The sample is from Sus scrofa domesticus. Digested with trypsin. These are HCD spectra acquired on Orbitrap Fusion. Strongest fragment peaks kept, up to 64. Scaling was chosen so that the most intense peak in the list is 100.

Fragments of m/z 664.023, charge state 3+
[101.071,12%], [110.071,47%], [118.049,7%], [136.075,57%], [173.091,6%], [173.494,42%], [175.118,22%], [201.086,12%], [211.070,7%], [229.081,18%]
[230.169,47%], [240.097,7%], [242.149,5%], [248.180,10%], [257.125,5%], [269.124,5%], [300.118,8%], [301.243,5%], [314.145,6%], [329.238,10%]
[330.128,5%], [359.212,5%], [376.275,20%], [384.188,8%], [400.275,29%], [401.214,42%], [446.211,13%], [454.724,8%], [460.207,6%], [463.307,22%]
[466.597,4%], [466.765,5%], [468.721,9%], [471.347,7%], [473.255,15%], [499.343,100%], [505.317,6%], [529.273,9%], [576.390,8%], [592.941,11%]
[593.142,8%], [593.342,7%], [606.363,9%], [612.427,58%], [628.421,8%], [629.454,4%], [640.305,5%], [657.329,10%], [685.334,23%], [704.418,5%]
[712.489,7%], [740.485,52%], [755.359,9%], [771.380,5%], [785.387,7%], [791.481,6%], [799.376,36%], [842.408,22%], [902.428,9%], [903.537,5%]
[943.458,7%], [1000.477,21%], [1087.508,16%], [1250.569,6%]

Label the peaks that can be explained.
175.12 (y(1) +R), 401.21 (y(3) +PE), 529.27 (y(4) +Q), 657.33 (y(5) +Q), 785.39 (y(6) +Q), 842.41 (y(7) +G), 943.46 (y(8) +T), 1000.48 (y(9) +G), 1087.51 (y(10) +S), 1250.57 (y(11) +Y), 329.24 (b(1) +(+229.16)-V), 400.28 (b(2) +A), 499.34 (b(3) +V), 612.43 (b(4) +L), 740.49 (b(5) +Q), 384.19 (y(3)-NH3), 640.31 (y(5)-NH3), 301.24 (a(1)), 471.35 (a(3)), 712.49 (a(5)), 242.15 (internal-LQ), 257.13 (internal-QQ), 314.15 (internal-GQQ), 101.07 (Imm-Q), 136.08 (Imm-Y), 230.17 (tag ion)

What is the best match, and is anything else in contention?
(+229.16)-VAVLQYSGTGQQQPER 0.99